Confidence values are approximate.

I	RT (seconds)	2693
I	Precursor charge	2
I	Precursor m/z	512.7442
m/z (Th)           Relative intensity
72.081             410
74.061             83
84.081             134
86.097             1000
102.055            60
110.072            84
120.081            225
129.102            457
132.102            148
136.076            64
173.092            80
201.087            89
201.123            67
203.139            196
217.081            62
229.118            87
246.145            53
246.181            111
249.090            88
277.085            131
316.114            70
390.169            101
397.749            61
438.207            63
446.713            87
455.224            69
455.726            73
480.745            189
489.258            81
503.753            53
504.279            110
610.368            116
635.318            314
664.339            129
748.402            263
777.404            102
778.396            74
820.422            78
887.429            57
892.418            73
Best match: M(ox)EIMTREV
Estimated probability: 90%
Monoisotopic mass: 1023.4729 Da
Precursor neutral mass: 1023.474 Da
Residues whose order the peaks leave open: M1-E2, T5-V8
Peaks accounted for: 86.097 -> imm(L/I), 72.081 -> imm(V), 635.318 -> y5, 748.402 -> y6, 480.745 -> precursor-CH4SO^2+, 277.085 -> b2, 504.279 -> y4, 390.169 -> b3, 249.090 -> a2, 229.118 -> y2-H2O, 74.061 -> imm(T), 102.055 -> imm(E)

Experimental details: Source organism: Homo sapiens. Experimental condition: strain: HMy2.C1R transfected with HLA-B*40:02; material: B lymphoblastoid cells; extract: HLA class I-bound peptides (W6/32 immunoaffinity, acid elution). Was there a digestion step? No, the peptides were measured without protease treatment. Fragmentation by HCD; spectra measured on Q Exactive.